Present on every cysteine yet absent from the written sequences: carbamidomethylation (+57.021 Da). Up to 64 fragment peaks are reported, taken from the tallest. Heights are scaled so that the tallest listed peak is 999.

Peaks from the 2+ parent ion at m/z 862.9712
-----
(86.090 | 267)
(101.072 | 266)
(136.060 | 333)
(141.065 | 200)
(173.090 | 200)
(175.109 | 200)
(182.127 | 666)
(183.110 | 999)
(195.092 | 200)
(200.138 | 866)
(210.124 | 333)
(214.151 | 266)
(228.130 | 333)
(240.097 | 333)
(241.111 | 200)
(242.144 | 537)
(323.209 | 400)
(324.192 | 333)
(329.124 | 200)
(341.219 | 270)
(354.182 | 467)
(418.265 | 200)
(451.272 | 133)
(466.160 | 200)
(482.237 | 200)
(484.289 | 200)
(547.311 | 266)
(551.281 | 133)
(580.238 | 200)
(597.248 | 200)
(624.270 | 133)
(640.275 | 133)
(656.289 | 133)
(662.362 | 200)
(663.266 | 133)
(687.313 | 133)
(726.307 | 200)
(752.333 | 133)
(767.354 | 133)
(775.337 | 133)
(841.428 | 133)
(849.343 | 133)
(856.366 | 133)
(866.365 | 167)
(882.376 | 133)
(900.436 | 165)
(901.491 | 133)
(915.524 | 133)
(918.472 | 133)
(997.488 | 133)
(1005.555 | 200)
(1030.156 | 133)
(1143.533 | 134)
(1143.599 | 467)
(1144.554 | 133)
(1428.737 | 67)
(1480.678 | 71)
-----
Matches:
  QVIQLPQQQDESALK - 0.90
Mods: none
Molecular formula: C74H125N21O26
Explained intensity: 37%
Cleavages seen: 6 of 14
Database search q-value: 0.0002
Annotated peaks: 200.138 [a2] | 354.182 [internal PQQ] | 323.209 [b3-H2O] | 210.124 [b2-H2O] | 228.130 [b2] | 324.192 [b3-NH3] | 341.219 [b3] | 101.072 [a1] | 547.311 [y5] | 418.265 [y4] | 482.237 [internal PQQQ] | 662.362 [b6-NH3] | 726.307 [internal PQQQDE] | 900.436 [y8-H2O] | 1143.533 [y10] | 451.272 [b4-H2O] | 918.472 [y8] | 1144.554 [y10 isotope]

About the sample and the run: The proteins were cleaved with trypsin.